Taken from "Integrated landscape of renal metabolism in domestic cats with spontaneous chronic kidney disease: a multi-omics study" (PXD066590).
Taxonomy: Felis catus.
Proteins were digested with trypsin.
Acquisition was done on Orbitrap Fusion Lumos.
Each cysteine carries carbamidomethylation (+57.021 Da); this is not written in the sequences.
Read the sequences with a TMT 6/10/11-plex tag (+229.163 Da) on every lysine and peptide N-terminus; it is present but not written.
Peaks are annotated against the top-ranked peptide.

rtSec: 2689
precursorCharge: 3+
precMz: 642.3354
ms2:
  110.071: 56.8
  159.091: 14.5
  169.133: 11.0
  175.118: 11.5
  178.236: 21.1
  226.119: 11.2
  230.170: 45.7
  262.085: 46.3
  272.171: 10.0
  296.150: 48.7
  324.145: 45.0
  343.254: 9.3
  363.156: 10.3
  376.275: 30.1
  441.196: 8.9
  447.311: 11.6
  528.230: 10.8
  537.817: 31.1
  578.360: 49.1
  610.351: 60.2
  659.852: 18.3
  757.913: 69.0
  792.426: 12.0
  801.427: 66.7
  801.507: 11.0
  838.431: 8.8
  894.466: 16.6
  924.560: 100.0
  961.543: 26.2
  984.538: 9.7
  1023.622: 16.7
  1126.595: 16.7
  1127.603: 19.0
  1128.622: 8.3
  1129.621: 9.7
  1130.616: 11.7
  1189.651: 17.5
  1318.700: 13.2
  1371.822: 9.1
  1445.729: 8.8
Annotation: none
Top candidate: unassigned